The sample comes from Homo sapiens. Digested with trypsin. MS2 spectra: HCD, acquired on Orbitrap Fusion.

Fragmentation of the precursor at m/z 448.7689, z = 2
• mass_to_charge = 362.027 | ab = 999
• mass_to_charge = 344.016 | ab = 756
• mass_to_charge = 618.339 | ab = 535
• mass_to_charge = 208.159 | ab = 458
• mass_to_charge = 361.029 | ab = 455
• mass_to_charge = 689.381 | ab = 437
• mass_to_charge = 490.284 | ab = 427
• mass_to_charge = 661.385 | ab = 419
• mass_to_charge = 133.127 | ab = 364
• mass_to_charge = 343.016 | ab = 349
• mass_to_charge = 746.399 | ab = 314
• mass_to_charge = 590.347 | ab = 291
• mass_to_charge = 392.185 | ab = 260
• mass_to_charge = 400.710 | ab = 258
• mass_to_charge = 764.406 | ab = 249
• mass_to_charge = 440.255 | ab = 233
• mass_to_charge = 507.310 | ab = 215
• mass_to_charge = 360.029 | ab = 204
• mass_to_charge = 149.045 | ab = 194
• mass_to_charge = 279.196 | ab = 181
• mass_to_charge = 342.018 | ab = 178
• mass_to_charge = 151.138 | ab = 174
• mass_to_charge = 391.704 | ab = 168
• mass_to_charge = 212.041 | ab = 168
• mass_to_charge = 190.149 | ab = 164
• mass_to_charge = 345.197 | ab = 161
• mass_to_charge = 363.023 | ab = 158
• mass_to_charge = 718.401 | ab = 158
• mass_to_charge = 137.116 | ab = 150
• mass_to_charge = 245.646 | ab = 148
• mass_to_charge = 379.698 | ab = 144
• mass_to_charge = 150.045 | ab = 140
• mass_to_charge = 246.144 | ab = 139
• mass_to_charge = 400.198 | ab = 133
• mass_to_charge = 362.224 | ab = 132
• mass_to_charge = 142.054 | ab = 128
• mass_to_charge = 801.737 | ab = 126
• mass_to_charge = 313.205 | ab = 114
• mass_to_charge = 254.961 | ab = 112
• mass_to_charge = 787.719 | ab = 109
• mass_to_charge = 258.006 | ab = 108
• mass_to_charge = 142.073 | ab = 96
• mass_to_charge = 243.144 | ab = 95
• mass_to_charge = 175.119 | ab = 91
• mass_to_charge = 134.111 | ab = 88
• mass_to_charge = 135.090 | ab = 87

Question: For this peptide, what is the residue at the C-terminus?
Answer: Lysine, written K.

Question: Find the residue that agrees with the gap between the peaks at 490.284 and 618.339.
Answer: The difference is 128.055, which corresponds to glutamine (Q), residue mass 128.059.

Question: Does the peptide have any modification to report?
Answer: Yep: a heavy SILAC label on R1 and a SILAC label on K8.

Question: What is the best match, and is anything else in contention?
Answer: R(+6)QAQQAGK(+4) 99%

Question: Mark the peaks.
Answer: 133.13 y1-H2O, 134.11 y1-NH3, 151.14 y1, 190.15 y2-H2O, 208.16 y2, 245.65 b4++, 279.20 y3, 345.20 b6++, 362.22 b3, 440.26 precursor-NH3++, 490.28 b4, 590.35 a5, 618.34 b5, 661.39 a6, 689.38 b6, 718.40 a7, 746.40 b7

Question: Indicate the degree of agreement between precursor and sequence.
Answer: Computed m/z 448.7689, giving -0.1 ppm error.

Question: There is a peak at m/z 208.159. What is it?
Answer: Peak at m/z 208.159, assigned y2: the last 2 residues (GK), charge 1+.

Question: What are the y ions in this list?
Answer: y1, y2 and y3.

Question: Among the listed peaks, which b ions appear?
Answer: b3, b4, b5, b6 and b7.